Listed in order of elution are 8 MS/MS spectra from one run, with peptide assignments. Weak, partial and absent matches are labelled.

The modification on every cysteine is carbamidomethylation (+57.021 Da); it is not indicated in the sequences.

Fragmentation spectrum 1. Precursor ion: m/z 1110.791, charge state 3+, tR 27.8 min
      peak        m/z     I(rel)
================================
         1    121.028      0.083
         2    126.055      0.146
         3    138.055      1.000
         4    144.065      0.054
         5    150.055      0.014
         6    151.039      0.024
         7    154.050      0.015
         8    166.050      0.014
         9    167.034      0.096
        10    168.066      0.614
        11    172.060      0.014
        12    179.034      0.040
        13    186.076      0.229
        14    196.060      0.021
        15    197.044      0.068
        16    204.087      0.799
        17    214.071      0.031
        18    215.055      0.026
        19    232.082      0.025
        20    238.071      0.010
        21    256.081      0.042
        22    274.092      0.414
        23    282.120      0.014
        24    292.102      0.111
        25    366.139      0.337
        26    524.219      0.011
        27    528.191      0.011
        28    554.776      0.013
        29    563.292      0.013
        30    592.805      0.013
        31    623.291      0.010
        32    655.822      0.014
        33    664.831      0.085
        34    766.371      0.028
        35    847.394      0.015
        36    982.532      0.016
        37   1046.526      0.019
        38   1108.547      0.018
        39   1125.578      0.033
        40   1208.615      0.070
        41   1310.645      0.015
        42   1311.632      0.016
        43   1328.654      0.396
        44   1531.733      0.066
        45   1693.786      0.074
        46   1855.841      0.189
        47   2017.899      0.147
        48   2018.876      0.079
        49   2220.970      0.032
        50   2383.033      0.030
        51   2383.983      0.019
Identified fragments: 138.055 = HexNAc fragment, 144.065 = HexNAc fragment, 168.066 = HexNAc-2H2O, 186.076 = HexNAc-H2O, 204.087 = HexNAc, 274.092 = NeuAc-H2O, 282.120 = b3, 292.102 = NeuAc, 366.139 = HexHexNAc, 524.219 = b6, 528.191 = Hex2HexNAc, 563.292 = Y0++, 623.291 = b7, 664.831 = Y1++, 766.371 = Y2++, 847.394 = Y3++, 1125.578 = Y0, 1328.654 = Y1, 1531.733 = Y2, 1693.786 = Y3, 1855.841 = Y4, 2017.899 = Y5
Candidate: SGHGNAVN[Glycan:HexNAc4Hex5NeuAc2]ITR
Probability correct: 90%
Could also be: n/a
Calculated monoisotopic mass: 3329.3411 Da
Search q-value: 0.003

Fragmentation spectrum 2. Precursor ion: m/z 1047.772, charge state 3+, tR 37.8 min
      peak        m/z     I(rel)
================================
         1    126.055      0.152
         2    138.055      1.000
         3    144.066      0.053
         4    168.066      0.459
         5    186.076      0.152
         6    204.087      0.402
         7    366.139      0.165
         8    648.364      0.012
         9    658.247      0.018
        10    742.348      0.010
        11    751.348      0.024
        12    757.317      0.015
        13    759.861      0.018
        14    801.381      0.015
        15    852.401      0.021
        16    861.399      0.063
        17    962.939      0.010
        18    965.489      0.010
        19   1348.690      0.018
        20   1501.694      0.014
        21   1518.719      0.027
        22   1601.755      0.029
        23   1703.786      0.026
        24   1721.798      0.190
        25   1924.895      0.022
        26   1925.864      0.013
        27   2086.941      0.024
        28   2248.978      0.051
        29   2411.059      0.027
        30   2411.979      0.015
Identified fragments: 138.055 = HexNAc fragment, 144.066 = HexNAc fragment, 168.066 = HexNAc-2H2O, 186.076 = HexNAc-H2O, 204.087 = HexNAc, 366.139 = HexHexNAc, 648.364 = y6, 658.247 = b5, 757.317 = b6, 759.861 = Y0++, 861.399 = Y1++, 962.939 = Y2++, 1518.719 = Y0, 1721.798 = Y1, 1924.895 = Y2, 2086.941 = Y3, 2248.978 = Y4, 2411.059 = Y5
Candidate: EEDFHVN[Glycan:HexNAc4Hex5]ATTTVR
Probability correct: 90%
Could also be: n/a
Calculated monoisotopic mass: 3140.2926 Da
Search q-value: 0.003

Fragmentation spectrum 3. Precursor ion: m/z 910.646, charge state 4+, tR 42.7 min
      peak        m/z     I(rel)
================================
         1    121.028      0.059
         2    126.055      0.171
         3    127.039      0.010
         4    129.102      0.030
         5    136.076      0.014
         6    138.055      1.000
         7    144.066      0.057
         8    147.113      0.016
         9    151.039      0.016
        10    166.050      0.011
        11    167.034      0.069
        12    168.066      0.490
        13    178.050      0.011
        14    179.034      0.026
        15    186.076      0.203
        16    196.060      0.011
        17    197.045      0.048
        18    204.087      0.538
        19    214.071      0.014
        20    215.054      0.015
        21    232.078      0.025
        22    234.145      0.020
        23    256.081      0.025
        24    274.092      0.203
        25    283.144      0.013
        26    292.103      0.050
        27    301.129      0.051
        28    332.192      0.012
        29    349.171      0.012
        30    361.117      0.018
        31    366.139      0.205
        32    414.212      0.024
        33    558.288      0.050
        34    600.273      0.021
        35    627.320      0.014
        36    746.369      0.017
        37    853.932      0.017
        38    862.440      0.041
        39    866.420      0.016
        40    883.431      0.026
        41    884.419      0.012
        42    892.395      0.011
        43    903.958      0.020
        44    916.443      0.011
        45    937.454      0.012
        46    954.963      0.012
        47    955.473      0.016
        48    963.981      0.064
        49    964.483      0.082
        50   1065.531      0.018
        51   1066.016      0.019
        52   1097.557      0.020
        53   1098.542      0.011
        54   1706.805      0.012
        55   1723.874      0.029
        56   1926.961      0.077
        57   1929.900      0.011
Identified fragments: 129.102 = y1-H2O, 136.076 = imm(Y), 138.055 = HexNAc fragment, 144.066 = HexNAc fragment, 147.113 = y1, 168.066 = HexNAc-2H2O, 186.076 = HexNAc-H2O, 204.087 = HexNAc, 274.092 = NeuAc-H2O, 292.103 = NeuAc, 301.129 = b2, 332.192 = y3, 366.139 = HexHexNAc, 414.212 = b3, 558.288 = y5, 627.320 = b5, 746.369 = y7, 862.440 = Y0++, 883.431 = y8, 963.981 = Y1++, 964.483 = Y1++ 13C, 1097.557 = y10, 1723.874 = Y0, 1926.961 = Y1
Candidate: YHLN[Glycan:HexNAc4Hex5NeuAc1]VTLHSTPEANK via the M+2 peak
Probability correct: 90%
Could also be: n/a
Calculated monoisotopic mass: 3636.5460 Da
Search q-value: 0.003

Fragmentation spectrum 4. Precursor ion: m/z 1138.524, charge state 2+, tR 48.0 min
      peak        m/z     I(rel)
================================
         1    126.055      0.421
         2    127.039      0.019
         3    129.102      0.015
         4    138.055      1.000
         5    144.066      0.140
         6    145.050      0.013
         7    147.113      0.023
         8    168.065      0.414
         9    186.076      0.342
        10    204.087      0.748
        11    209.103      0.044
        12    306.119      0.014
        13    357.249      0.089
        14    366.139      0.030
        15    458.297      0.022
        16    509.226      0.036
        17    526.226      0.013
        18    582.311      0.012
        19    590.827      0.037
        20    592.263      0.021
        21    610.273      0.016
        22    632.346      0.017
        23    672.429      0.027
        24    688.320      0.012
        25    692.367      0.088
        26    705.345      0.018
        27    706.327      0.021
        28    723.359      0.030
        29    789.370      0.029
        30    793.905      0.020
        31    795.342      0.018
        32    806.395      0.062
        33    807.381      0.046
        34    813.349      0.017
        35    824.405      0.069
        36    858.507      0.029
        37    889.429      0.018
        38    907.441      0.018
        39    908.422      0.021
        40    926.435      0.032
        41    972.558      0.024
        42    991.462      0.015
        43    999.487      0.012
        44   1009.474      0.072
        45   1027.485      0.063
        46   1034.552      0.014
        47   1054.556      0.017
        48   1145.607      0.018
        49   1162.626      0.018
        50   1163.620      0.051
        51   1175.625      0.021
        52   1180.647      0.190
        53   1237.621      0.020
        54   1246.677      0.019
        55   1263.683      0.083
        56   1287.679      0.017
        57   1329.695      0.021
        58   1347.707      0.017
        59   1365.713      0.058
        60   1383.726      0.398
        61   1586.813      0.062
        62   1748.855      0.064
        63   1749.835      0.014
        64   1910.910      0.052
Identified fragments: 129.102 = y1-H2O, 138.055 = HexNAc fragment, 144.066 = HexNAc fragment, 147.113 = y1, 168.065 = HexNAc-2H2O, 186.076 = HexNAc-H2O, 204.087 = HexNAc, 209.103 = b2, 306.119 = b3-NH3, 357.249 = y3, 366.139 = HexHexNAc, 458.297 = y4, 509.226 = b4, 590.827 = Y0++, 592.263 = b5-H2O, 610.273 = b5, 672.429 = y6, 692.367 = Y1++, 705.345 = b6-H2O, 706.327 = b6-NH3, 723.359 = b6, 793.905 = Y2++, 806.395 = b7-H2O, 807.381 = b7-NH3, 824.405 = b7, 858.507 = y7, 972.558 = y8, 1180.647 = Y0, 1383.726 = Y1, 1586.813 = Y2, 1748.855 = Y3, 1910.910 = Y4
Candidate: HAN[Glycan:HexNAc3Hex3]WTLTPLK
Probability correct: 90%
Could also be: n/a
Calculated monoisotopic mass: 2275.0366 Da
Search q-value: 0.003

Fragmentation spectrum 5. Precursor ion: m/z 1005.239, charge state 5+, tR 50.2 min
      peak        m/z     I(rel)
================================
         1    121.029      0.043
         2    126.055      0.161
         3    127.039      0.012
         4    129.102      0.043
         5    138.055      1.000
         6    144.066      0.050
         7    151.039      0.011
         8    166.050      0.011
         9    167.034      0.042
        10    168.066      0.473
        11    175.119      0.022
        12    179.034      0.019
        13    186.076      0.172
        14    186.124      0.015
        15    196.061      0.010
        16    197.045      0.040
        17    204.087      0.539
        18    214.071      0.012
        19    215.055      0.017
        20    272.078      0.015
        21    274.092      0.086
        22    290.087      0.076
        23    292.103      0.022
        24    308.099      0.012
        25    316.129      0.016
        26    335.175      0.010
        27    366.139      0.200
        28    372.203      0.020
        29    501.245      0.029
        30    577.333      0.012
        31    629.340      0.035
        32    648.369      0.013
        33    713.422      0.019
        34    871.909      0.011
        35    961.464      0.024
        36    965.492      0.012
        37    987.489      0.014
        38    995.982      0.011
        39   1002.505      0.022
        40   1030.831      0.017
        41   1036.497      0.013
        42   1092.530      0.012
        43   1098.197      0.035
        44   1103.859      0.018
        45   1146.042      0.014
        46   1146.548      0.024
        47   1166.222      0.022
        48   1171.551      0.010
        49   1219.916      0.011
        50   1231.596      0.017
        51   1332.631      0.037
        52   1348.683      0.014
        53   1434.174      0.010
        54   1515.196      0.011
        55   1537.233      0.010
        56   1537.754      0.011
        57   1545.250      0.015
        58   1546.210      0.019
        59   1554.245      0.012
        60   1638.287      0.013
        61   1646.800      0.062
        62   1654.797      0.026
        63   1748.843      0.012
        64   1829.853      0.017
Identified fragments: 138.055 = HexNAc fragment, 144.066 = HexNAc fragment, 168.066 = HexNAc-2H2O, 175.119 = y1, 186.076 = HexNAc-H2O, 186.124 = b2, 204.087 = HexNAc, 316.129 = internal-WE, 366.139 = HexHexNAc, 372.203 = b3, 501.245 = b4, 577.333 = y5, 629.340 = b5, 648.369 = y6, 995.982 = y17++, 1002.505 = b8, 1098.197 = Y1+++, 1219.916 = Y3+++, 1545.250 = Y0++, 1646.800 = y14
Candidate: GKWEKPFEPENTKEEDFHVNATTTVR with an N-glycan of about 1931 Da, composition not settled, taking the precursor as the M+2 isotope peak
Probability correct: 90%
Could also be: n/a

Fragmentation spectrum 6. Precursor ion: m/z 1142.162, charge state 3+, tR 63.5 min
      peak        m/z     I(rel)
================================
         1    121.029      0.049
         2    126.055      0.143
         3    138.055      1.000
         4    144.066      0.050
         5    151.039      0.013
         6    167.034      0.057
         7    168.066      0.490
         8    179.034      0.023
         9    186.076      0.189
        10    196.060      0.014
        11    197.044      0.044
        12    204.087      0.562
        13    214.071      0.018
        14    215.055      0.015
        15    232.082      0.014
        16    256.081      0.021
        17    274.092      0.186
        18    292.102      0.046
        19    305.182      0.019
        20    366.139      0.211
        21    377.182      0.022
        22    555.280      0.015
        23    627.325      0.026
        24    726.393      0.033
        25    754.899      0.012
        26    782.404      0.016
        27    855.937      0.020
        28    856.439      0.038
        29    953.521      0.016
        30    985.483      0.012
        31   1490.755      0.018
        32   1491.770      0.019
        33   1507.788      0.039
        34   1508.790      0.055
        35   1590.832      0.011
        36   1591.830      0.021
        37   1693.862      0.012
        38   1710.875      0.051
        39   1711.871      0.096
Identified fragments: 138.055 = HexNAc fragment, 144.066 = HexNAc fragment, 168.066 = HexNAc-2H2O, 186.076 = HexNAc-H2O, 204.087 = HexNAc, 305.182 = y3, 366.139 = HexHexNAc, 377.182 = b3, 555.280 = y5, 627.325 = b5, 726.393 = b6, 782.404 = y7, 855.937 = Y1++, 856.439 = Y1++ 13C, 953.521 = b8, 1507.788 = Y0, 1508.790 = Y0 13C, 1710.875 = Y1, 1711.871 = Y1 13C
Candidate: TFQIHVNISYTGK, glycosylated (about 1915 Da of glycan, composition uncertain), taking the precursor as the M+2 isotope peak
Probability correct: 90%
Could also be: n/a

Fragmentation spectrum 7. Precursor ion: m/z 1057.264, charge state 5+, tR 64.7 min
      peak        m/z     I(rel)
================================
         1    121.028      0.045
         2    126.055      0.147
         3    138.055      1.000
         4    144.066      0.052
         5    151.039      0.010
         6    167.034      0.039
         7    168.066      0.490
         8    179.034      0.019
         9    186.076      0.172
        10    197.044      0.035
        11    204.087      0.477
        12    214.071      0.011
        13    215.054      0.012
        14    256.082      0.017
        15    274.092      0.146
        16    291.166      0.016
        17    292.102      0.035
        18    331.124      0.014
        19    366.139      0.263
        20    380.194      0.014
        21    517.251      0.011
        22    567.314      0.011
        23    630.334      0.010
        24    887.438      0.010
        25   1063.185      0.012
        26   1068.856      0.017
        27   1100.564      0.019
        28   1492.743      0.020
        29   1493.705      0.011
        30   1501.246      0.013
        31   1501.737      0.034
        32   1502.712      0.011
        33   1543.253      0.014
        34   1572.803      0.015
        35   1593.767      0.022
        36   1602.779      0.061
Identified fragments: 138.055 = HexNAc fragment, 144.066 = HexNAc fragment, 168.066 = HexNAc-2H2O, 186.076 = HexNAc-H2O, 204.087 = HexNAc, 274.092 = NeuAc-H2O, 291.166 = y3, 292.102 = NeuAc, 366.139 = HexHexNAc, 380.194 = b3, 517.251 = b4, 567.314 = y5, 630.334 = b5, 887.438 = b7, 1068.856 = Y1+++, 1100.564 = y9, 1501.246 = Y0++, 1501.737 = Y0++ 13C, 1572.803 = y13, 1602.779 = Y1++
Candidate: ELHHLQEQN[Glycan:HexNAc5Hex6NeuAc1]VSNPFLDKEEFYIGSK via the M+2 peak
Probability correct: 90%
Could also be: n/a
Calculated monoisotopic mass: 5279.2710 Da
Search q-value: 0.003

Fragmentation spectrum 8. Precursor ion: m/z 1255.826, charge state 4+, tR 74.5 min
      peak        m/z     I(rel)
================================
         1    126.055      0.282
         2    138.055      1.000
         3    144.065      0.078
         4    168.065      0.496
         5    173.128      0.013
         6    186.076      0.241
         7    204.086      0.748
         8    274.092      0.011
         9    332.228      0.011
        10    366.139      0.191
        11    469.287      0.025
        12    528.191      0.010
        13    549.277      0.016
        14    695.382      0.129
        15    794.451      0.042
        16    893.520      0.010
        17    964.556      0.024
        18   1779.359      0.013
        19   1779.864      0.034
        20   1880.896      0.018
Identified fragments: no assignments
Candidate: no peptide assigned

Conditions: Proteolytic enzyme: trypsin. Instrument for these spectra: Q Exactive.